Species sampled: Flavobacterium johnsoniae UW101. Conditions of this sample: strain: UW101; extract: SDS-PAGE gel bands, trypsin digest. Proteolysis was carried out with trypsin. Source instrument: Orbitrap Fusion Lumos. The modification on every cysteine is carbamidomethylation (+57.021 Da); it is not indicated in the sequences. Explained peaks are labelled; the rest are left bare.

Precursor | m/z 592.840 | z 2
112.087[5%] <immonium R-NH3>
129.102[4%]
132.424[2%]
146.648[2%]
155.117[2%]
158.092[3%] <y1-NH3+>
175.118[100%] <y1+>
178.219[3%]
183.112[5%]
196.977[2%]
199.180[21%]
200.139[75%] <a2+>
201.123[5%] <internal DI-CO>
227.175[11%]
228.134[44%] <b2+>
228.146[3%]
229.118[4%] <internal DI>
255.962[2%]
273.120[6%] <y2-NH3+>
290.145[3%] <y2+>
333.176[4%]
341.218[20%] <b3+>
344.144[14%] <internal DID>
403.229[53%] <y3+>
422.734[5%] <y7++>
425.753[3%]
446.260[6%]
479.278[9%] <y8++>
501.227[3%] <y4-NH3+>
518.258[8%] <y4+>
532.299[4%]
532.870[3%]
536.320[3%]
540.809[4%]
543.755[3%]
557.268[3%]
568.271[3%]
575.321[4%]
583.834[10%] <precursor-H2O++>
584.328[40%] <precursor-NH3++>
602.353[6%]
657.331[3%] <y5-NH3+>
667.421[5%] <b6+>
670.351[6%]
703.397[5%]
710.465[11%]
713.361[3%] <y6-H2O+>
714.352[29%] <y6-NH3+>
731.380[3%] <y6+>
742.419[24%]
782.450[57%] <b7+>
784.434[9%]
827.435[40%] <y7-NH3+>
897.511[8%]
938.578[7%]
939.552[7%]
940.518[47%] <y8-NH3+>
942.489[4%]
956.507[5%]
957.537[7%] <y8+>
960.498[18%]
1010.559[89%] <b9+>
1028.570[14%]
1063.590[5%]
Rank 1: NILLGRDIDR [99%]
Mods: none; Chemical formula: C50H89N17O16; Calculated mass: 1183.6673 Da; Cleavages seen: 7 of 9; Protein: NADH dehydrogenase subunit G (nuoG, A5FKK1); Residues: 317-326; Taxon: Flavobacterium johnsoniae; Precursor neutral mass: 1183.665 Da
Likely interfering peptide: LIEQTGVIGEK, charge 2, m/z 593.83; its peaks: 227.175 = b2+; 333.176 = y3+; 446.260 = y4+; 602.353 = y6+; 703.397 = y7+; 960.498 = y9+